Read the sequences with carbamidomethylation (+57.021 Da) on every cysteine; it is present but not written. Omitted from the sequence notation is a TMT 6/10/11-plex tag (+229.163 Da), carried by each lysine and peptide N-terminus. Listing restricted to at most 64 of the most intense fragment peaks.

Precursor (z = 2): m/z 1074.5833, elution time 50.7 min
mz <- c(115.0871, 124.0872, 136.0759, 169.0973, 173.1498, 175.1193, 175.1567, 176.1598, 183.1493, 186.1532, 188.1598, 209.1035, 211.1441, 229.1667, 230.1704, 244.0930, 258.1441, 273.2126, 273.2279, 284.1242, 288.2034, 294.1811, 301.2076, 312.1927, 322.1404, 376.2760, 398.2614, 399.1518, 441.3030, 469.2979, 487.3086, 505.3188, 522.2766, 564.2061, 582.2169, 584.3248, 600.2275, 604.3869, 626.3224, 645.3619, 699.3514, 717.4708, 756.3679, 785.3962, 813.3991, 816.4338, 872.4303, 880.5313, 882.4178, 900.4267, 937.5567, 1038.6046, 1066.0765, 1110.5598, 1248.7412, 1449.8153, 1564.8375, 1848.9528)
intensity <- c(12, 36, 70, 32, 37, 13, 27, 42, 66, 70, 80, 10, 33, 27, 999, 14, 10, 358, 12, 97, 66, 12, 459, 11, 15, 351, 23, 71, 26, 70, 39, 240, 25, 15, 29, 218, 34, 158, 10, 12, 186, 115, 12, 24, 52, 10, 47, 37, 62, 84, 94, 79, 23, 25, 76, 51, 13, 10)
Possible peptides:
1) APADDGGSPITGYLVEK (confidence 0.99)
Chemical formula: C90[13C]8H156N20[15N]2O31 | Bond coverage: 15 of 16 | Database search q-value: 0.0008 | Protein match: Titin (Ttn, A2ASS6) | Taxon: Mus musculus | Observed mass: 2147.152 Da | Order not shown by the fragments: P9-I10
Identified fragments:
m/z 136.0759: Imm-Y
m/z 169.0973: int PA
m/z 183.1493: int PI-CO
m/z 211.1441: int PI
m/z 230.1704: whole tag
m/z 273.2126: a1
m/z 284.1242: int PAD
m/z 294.1811: int PIT-H2O
m/z 301.2076: b1
m/z 312.1927: int PIT
m/z 322.1404: int TGY
m/z 376.2760: y1
m/z 398.2614: b2
m/z 399.1518: int PADD
m/z 441.3030: a3
m/z 469.2979: b3
m/z 487.3086: y2-H2O
m/z 505.3188: y2
m/z 584.3248: b4
m/z 604.3869: y3
m/z 645.3619: int PITGYL
m/z 699.3514: b5
m/z 717.4708: y4
m/z 756.3679: b6
m/z 785.3962: a7
m/z 813.3991: b7
m/z 872.4303: a8
m/z 880.5313: y5
m/z 882.4178: b8-H2O
m/z 900.4267: b8
m/z 937.5567: y6
m/z 1038.6046: y7
m/z 1066.0765: precursor-NH3 2+
m/z 1110.5598: b10
m/z 1248.7412: y9
m/z 1449.8153: y12
m/z 1564.8375: y13

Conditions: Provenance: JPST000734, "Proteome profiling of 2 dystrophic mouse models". The biological source of the sample is Mus musculus. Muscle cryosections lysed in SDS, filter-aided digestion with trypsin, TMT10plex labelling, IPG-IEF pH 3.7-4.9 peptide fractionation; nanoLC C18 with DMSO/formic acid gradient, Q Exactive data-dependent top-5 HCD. Conditions of this sample: strain: C57BL/6 background; material: tibialis anterior muscle; health: mixed: healthy and Duchenne muscular dystrophy models; time: 80 weeks of age; multiplexed genotypes: wild type, mdx, mdx52 (3 mice each); fraction: IEF fraction 10. enzyme=trypsin. Run on Q Exactive, fragmented with HCD.